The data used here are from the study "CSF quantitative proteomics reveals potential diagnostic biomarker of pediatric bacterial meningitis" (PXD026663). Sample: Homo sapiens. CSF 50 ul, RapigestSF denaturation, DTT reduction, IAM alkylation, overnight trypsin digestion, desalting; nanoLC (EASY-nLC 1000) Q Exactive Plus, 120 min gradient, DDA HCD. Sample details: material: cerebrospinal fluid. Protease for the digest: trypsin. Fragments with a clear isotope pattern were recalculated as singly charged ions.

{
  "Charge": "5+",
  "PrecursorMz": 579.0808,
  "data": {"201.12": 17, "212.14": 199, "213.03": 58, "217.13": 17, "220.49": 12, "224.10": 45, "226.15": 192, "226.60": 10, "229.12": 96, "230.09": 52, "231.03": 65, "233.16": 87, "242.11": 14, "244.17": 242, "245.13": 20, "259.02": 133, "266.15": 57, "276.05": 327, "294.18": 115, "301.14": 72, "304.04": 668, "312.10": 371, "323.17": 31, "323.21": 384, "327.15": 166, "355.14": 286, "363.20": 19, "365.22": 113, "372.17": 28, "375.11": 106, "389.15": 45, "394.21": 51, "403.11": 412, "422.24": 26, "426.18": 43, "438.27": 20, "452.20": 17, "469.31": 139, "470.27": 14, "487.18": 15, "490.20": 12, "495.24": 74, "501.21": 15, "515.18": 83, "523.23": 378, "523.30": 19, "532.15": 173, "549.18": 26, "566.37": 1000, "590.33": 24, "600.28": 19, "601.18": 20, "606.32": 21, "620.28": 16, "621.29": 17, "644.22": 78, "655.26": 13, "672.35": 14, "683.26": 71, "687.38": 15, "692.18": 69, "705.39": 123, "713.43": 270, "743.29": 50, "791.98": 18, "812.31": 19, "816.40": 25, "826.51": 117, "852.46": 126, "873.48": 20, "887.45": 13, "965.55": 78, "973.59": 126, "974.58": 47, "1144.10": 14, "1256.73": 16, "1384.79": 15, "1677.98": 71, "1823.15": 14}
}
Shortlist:
1) C(+39.99)C(+57.02)VEC(+57.02)PPC(+57.02)PAPPVAGPSVFLFPPKPK - 90%
PTMs: cyclised carbamidomethylation on C1, carbamidomethylation on C2, carbamidomethylation on C5 and carbamidomethylation on C8
Calculated mass: 2890.3679 Da
Explained intensity: 71%
Bonds covered: 13 of 25
Neutral mass: 2890.368 Da
What each peak is:
int(VE-CO)	201.12
int(FP-CO)	217.13
int(GPS-H2O)	224.10
y2-H2O	226.15
int(VE)	229.12
int(GPS)	242.11
y2	244.17
int(FP)	245.13
int(PAP)	266.15
a2	276.05
int(PPV)	294.18
b2	304.04
int(PPK)	323.21
int(C(+57.02)PP)	355.14
int(PAPP)	363.20
int(APPV)	365.22
a3	375.11
int(C(+57.02)VE)	389.15
b3	403.11
int(PPVAG)	422.24
int(PC(+57.02)PA)	426.18
int(PPC(+57.02)P)	452.20
y4	469.31
int(FPPK)	470.27
int(C(+57.02)PPC(+57.02))	515.18
int(PPC(+57.02)PA)	523.23
b4	532.15
int(C(+57.02)VEC(+57.02))	549.18
y5	566.37
int(PPC(+57.02)PAP)	620.28
b5	692.18
y6	713.43
y7	826.51
y8	973.59
y11	1256.73
y13	1384.79
y16	1677.98